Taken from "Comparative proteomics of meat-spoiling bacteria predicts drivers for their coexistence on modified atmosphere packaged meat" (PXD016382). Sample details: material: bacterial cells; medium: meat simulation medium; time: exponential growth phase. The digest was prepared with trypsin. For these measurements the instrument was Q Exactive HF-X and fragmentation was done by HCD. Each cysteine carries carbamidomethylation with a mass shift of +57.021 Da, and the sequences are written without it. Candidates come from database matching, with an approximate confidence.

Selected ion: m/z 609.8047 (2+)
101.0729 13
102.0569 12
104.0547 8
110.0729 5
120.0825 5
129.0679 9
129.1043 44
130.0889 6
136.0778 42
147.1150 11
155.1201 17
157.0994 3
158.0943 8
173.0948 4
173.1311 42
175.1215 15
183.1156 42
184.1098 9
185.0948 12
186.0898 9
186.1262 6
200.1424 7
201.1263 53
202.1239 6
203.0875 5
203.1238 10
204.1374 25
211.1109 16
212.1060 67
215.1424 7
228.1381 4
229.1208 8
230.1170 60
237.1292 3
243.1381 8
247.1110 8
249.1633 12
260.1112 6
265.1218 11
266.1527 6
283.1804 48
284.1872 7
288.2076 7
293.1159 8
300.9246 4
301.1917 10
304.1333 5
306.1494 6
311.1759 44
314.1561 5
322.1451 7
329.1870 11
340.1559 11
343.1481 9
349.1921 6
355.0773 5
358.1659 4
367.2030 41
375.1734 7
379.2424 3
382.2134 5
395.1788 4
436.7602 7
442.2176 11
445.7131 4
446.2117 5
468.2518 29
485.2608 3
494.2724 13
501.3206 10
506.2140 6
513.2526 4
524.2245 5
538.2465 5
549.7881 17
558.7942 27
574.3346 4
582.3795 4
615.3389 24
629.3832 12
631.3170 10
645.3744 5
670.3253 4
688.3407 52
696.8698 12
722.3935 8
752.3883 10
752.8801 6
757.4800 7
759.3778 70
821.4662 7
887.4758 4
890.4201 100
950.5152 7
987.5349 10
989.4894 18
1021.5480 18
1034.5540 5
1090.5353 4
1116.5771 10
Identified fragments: 101.0729 a2, 104.0547 immonium M, 129.0679 b2, 129.1043 y1-H2O, 130.0889 y1-NH3, 136.0778 immonium Y, 147.1150 y1, 173.0948 int AT, 173.1311 int TV-CO, 183.1156 int TV-H2O, 186.1262 y2-H2O, 201.1263 int TV, 202.1239 a3, 203.0875 int MA, 204.1374 y2, 212.1060 b3-H2O, 230.1170 b3, 247.1110 int YT-H2O, 260.1112 int MAG, 265.1218 int YT, 301.1917 a4, 304.1333 int GYT-H2O, 311.1759 b4-H2O, 322.1451 int GYT, 329.1870 b4, 349.1921 y3-H2O, 367.2030 y3, 442.2176 b5-H2O, 445.7131 y8²⁺, 468.2518 y4, 513.2526 b6-H2O, 631.3170 y5, 670.3253 y6-H2O, 688.3407 y6, 759.3778 y7, 890.4201 y8, 989.4894 y9, 1090.5353 y10
Putative peptide: GATVMAGYTYGK
Probability: 99%
Mods: none | Monoisotopic mass: 1217.5751 Da | Share of listed intensity explained: 62% | Bond coverage: 10 of 11 | Measured neutral mass: 1217.595 Da | Order not shown by the fragments: G1-A2